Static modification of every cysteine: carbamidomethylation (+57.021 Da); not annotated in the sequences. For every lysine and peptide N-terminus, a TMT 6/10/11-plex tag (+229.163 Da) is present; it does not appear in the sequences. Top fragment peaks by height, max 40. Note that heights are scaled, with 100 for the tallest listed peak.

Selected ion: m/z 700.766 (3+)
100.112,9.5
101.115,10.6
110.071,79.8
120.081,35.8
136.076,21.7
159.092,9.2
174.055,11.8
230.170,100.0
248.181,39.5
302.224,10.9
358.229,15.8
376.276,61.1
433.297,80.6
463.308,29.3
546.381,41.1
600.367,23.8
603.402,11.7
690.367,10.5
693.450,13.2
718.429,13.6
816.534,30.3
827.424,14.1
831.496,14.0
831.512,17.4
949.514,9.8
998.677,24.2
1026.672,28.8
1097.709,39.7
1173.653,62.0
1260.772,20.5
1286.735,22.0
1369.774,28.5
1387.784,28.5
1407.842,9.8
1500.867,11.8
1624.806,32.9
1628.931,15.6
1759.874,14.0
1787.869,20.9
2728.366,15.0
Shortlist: {"TKQPIAYFFLGK": "firm, 99%"}
Mods: only the fixed ones | Intensity explained: 47% | Bonds covered: 8 of 11 | Protein match: Sterile alpha motif domain-containing protein 9 (SAMD9, Q5K651) | Protein positions: 1474-1485 | Measured neutral mass: 2099.276 Da
Ion assignments: [(376.28, "y1 +K"), (433.30, "y2 +G"), (546.38, "y3 +L"), (693.45, "y4 +F"), (816.53, "b3 +TKQ"), (1026.67, "b5 +PI"), (1097.71, "b6 +A"), (1260.77, "b7 +Y"), (1407.84, "b8 +F"), (998.68, "a5"), (120.08, "Imm-F"), (136.08, "Imm-Y"), (230.17, "intact tag")]

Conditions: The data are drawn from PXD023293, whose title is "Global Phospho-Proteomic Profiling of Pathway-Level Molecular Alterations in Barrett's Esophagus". Sample from Homo sapiens. Proteolytic enzyme: trypsin. For these measurements the instrument was Q Exactive HF-X. Fragment peaks have been charge-reduced to 1+ wherever their charge could be determined.